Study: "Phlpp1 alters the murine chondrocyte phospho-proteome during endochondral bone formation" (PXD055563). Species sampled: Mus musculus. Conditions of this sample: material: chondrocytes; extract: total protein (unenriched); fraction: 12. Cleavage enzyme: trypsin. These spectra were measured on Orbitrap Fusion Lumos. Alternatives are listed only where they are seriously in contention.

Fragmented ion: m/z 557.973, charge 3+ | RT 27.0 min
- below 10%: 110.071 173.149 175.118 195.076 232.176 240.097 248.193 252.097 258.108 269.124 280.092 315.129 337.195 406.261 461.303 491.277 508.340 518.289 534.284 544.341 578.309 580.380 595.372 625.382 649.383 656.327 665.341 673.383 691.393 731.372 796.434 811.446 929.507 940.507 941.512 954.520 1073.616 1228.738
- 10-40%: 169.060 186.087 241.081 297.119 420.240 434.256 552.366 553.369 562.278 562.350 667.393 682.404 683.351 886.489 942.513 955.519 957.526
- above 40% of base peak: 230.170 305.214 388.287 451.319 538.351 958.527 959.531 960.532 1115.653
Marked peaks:
169.060	b2-18
297.119	b3-18
305.214	cleaved tag
315.129	b3
451.319	y1
538.351	y2
649.383	y3-18
667.393	y3
796.434	y4
1228.738	y5
Interpretation: EGQEK(tmtpro)EESK(tmtpro)
Confidence in the match: 90%
PTMs: a TMTpro tag on K5 and a TMTpro tag on K9
Chemical formula: C58[13C]14H120N14[15N]4O26
Explained intensity: 20%
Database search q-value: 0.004
Taxon: Mus musculus
Precursor neutral mass: 1670.897 Da
Order not shown by the fragments: E1-Q3